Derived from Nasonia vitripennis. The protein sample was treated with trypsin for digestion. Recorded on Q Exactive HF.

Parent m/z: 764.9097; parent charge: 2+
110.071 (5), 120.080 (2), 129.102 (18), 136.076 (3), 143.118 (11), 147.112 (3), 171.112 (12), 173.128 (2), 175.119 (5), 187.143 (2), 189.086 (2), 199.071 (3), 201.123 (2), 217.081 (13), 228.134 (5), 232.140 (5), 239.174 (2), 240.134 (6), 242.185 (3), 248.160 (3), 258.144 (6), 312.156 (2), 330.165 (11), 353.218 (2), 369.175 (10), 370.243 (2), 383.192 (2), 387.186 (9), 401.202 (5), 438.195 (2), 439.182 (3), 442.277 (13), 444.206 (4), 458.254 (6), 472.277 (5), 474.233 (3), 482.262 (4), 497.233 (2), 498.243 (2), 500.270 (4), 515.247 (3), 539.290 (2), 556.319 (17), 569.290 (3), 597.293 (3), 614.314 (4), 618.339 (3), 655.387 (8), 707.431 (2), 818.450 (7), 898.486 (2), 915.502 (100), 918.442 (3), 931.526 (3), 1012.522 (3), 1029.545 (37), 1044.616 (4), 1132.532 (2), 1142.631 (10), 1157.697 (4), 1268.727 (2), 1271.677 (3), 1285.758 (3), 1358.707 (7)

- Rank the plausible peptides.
  1. AVSELNPYVNPIGR 0.99

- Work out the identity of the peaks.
  136.076 [Y immonium], 143.118 [a2+], 171.112 [b2+], 175.119 [y1+], 189.086 [int SE-CO], 199.071 [int SE-H2O], 217.081 [int SE], 228.134 [int LN], 232.140 [y2+], 240.134 [b3-H2O+], 258.144 [b3+], 312.156 [int SEL-H2O], 330.165 [int SEL], 369.175 [b4-H2O+], 387.186 [b4+], 442.277 [y4+], 444.206 [int SELN], 458.254 [y8++], 472.277 [a5+], 474.233 [int NPYV], 482.262 [b5-H2O+], 500.270 [b5+], 539.290 [y5-NH3+], 556.319 [y5+], 614.314 [b6+], 655.387 [y6+], 818.450 [y7+], 915.502 [y8+], 1012.522 [y9-NH3+], 1029.545 [y9+], 1142.631 [y10+], 1271.677 [y11+], 1358.707 [y12+]